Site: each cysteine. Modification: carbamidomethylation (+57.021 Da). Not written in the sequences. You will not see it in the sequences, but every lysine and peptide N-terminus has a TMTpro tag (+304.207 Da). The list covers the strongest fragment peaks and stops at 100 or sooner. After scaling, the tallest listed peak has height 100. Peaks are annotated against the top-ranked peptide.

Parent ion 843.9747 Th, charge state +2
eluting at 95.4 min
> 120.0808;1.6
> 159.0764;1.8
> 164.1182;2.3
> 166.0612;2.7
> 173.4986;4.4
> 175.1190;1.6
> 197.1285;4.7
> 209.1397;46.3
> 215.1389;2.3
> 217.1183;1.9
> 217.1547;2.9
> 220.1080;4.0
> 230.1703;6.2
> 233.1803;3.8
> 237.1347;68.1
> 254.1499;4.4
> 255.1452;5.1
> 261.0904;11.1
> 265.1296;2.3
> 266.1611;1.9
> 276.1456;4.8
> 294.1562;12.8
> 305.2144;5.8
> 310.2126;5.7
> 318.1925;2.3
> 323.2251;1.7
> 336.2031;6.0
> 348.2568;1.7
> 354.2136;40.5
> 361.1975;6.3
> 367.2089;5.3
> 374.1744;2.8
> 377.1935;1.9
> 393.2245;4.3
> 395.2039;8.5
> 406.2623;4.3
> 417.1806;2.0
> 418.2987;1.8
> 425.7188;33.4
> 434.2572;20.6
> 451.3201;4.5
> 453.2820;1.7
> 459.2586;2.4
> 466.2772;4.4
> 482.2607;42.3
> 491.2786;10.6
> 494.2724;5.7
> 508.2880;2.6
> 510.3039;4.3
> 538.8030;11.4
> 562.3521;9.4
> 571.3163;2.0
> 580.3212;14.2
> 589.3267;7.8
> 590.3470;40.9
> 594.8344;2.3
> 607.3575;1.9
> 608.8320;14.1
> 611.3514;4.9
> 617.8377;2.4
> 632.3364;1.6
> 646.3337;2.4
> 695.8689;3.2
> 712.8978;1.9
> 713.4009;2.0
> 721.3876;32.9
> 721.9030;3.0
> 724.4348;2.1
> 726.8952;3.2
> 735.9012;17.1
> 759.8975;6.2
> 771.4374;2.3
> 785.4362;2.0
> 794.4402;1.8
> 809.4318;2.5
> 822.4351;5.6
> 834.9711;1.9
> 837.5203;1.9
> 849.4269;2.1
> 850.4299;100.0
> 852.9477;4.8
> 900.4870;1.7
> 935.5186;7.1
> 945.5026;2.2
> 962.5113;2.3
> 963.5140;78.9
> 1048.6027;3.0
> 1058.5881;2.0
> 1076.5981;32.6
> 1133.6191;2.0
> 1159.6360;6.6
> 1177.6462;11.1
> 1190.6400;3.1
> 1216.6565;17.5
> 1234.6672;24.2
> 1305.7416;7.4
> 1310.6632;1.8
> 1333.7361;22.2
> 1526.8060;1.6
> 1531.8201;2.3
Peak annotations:
ion	m/z
y2	217.1547
y3	354.2136
y4	453.2820
y5	510.3039
y6	611.3514
y7	724.4348
y8	837.5203
b1	434.2572
b2	491.2786
b3	590.3470
b4	721.3876
b5	850.4299
b6	963.5140
b7	1076.5981
b8	1177.6462
b9	1234.6672
b10	1333.7361
b11^2+	735.9012
b12^2+	785.4362
y3-H2O	336.2031
b6-H2O	945.5026
b7-H2O	1058.5881
b8-H2O	1159.6360
b9-H2O	1216.6565
b11-H2O^2+	726.8952
a1	406.2623
a3	562.3521
a5	822.4351
a6	935.5186
a7	1048.6027
a10	1305.7416
precursor-H2O^2+	834.9711
int(TG)	159.0764
int(LT-H2O)	197.1285
int(VH-CO)	209.1397
int(LT)	215.1389
int(VH)	237.1347
int(ME)	261.0904
int(GVH)	294.1562
int(MEL)	374.1744
int(GVHV)	393.2245
int(TGVH)	395.2039
int(GVME)	417.1806
whole tag	305.2144
ID: EGVMELLTGVHVV (very strong, 99%)
Mods: only the fixed ones; Elemental formula: C69[13C]7H128N16[15N]2O22S; Intensity explained: 72%; Backbone bonds with an ion: 12 of 12; Source protein: Probable proline--tRNA ligase, mitochondrial (Pars2, Q5M7W7); Location: 463-475; Protein's organism: Rattus norvegicus; Neutral mass: 1685.935 Da; Residues the ladder does not order: none

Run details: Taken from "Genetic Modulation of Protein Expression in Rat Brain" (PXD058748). The sample under study is from Rattus norvegicus. Sample conditions: material: whole brain. The digestion used trypsin. The instrument was Orbitrap Fusion, and the fragmentation method was HCD.